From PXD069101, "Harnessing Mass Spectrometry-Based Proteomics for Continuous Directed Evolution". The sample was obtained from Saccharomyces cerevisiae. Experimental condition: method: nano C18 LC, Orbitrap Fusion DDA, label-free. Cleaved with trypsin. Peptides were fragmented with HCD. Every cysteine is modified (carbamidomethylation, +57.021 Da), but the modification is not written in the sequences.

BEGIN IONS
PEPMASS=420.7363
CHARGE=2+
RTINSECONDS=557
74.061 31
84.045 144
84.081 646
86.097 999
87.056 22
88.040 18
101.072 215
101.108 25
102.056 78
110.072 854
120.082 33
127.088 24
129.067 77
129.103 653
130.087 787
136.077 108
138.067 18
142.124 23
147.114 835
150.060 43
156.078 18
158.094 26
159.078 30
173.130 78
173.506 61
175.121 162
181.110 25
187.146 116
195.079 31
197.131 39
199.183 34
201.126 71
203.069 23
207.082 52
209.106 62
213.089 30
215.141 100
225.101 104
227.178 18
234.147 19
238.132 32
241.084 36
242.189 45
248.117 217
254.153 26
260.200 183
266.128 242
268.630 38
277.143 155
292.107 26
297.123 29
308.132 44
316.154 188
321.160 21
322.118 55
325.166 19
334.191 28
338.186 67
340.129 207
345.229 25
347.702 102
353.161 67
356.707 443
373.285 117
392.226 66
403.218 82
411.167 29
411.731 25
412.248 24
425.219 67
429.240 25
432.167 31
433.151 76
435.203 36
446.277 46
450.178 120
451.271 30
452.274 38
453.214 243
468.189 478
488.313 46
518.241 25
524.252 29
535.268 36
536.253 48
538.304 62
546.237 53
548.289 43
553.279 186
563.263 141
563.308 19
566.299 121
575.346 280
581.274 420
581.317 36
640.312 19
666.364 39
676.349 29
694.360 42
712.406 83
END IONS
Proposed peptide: GAHSDLLK
Match confidence: very strong, 99%
PTMs: none
Error: +9.4 ppm
Measured neutral mass: 839.458 Da
Specificity: one end was not made by the enzyme
Identified fragments: 84.081: imm(K-NH3), 86.097: imm(L/I), 88.040: imm(D), 101.072: a(2), 101.108: imm(K), 110.072: imm(H), 129.067: b(2), 129.103: y(1)-H2O, 130.087: y(1)-NH3, 147.114: y(1), 181.110: AH-CO internal, 199.183: LL-CO internal, 203.069: SD internal, 209.106: AH internal, 225.101: HS internal, 227.178: LL internal, 238.132: a(3), 242.189: y(2)-H2O, 248.117: b(3)-H2O, 260.200: y(2), 266.128: b(3), 316.154: SDL internal, 322.118: HSD-H2O internal, 325.166: a(4), 340.129: HSD internal, 347.702: y(6)-H2O++, 353.161: b(4), 356.707: y(6)++, 373.285: y(3), 392.226: y(7)++, 411.167: AHSD internal, 411.731: parent-H2O++, 429.240: SDLL internal, 450.178: b(5)-H2O, 453.214: HSDL internal, 468.189: b(5), 488.313: y(4), 553.279: a(6), 563.263: b(6)-H2O, 575.346: y(5), 581.274: b(6), 666.364: a(7), 676.349: b(7)-H2O, 694.360: b(7), 712.406: y(6)